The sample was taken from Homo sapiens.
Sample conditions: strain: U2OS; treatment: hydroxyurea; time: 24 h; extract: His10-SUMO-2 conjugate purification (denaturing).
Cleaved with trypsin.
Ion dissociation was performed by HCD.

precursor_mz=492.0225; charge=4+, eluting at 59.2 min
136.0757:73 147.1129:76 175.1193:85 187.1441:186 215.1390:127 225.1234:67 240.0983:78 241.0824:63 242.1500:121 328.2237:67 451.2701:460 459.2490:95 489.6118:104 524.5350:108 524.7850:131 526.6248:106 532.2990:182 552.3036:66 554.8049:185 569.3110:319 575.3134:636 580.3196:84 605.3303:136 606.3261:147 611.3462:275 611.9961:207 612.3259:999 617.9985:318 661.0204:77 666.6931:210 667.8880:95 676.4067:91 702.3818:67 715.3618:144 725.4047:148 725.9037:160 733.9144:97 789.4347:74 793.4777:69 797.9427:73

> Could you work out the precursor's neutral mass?
1964.061 Da; that is (m/z − 1.00728) times 4.

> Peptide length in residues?
A total of 15 residues.

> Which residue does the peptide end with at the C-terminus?
R, arginine.

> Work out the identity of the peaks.
y1 at 175.1193, y3 at 451.2701, y10 2+ at 676.4067, y11 2+ at 733.9144, y11 3+ at 489.6118, y12 2+ at 797.9427, y12 3+ at 532.2990, y13 3+ at 575.3134, y14 3+ at 617.9985, b2 at 242.1500, y8-NH3 2+ at 554.8049, y9-NH3 2+ at 611.3462, y10-NH3 2+ at 667.8880, y11-NH3 2+ at 725.4047, y12-NH3 2+ at 789.4347, b2-NH3 at 225.1234, int. TL-CO at 187.1441, int. TL at 215.1390, Imm-Y at 136.0757, y11-NH3 2+ M+1 at 725.9037

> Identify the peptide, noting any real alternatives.
IQEQDIINFRRTLYR - secure, 99%

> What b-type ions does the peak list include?
b2.

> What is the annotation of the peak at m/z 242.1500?
It is b2 at m/z 242.1500: the first 2 residues (IQ), charge 1+.

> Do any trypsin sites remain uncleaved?
Number missed: 2, directly after R10 and R11.